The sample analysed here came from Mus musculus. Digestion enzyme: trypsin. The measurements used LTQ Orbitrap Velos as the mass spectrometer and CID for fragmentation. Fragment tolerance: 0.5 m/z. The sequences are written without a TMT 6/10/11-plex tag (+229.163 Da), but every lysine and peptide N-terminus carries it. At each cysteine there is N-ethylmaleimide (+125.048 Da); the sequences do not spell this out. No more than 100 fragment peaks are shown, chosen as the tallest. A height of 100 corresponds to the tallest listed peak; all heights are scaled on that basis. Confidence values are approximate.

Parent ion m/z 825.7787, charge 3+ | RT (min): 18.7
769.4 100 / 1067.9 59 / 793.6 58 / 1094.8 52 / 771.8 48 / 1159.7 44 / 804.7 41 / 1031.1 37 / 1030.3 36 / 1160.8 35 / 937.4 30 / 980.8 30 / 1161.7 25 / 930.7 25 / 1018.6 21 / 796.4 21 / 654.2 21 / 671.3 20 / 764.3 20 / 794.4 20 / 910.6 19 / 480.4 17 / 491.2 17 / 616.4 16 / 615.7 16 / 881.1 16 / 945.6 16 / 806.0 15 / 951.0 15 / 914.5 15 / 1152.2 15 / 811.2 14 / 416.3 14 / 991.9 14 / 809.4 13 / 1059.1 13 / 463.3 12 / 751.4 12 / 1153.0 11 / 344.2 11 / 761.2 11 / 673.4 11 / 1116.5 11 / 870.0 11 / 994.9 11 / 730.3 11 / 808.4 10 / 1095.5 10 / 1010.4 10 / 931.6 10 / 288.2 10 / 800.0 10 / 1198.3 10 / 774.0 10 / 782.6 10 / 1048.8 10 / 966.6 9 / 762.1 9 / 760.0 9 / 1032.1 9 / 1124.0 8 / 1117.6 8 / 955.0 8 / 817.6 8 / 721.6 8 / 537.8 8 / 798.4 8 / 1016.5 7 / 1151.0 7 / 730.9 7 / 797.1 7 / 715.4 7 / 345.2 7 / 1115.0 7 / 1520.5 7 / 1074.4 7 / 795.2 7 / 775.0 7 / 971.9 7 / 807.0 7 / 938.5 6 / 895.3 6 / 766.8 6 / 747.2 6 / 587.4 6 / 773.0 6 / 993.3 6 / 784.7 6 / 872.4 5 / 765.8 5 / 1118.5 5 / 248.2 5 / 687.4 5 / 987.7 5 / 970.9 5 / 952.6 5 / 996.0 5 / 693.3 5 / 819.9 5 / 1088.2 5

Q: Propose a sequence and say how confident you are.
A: ADAEAGKEQTATEQAVEIR
How sure: secure

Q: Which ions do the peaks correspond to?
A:
288.2  y2+
416.3  b2+
587.4  y5+
616.4  b4+
687.4  b5+
715.4  y6+
721.6  b10-H2O++
730.3  b10++
765.8  b11++
819.9  precursor-H2O+++
881.1  b13++
895.3  y14++
930.7  y15++
945.6  y8+
980.8  b15++
994.9  y16++
1016.5  y9+
1030.3  b16++ or y17++
1088.2  y18++
1094.8  b17++

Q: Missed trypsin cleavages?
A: missed=1; after K7.

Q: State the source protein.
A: Apolipoprotein B receptor (Apobr, Q8VBT6), residues 525 to 543.

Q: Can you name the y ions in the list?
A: y2, y5, y6, y8, y9, y14, y15, y16 and y18.